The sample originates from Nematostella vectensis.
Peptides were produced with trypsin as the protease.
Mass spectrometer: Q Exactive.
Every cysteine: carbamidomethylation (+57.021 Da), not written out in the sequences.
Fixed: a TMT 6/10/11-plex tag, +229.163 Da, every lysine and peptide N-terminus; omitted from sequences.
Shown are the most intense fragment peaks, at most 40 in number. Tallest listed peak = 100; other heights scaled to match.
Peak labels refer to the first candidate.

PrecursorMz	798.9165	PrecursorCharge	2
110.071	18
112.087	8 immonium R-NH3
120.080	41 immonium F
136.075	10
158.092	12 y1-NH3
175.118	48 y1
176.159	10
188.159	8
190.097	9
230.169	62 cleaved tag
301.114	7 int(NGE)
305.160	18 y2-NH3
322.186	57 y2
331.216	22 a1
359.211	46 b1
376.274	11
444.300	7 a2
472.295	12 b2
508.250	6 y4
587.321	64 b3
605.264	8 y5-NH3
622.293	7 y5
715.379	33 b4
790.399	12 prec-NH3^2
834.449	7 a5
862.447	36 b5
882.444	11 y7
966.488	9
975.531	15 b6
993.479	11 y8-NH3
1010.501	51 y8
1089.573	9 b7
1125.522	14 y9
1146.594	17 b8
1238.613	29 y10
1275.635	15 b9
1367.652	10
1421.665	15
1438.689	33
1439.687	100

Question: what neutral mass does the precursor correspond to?
Neutral mass = 2 × (m/z − 1.00728) = 1595.818 Da.

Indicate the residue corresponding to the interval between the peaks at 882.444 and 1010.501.
The distance between the peaks is 128.057, which fits the residue mass of glutamine (Q), 128.059.

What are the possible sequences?
ELDQFLNGEFR - 0.99

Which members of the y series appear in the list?
y1, y2, y4, y5, y7, y8, y9 and y10.

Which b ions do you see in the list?
b1, b2, b3, b4, b5, b6, b7, b8 and b9.

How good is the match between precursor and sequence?
m/z (calc) = 798.9146; error = +2.4 ppm.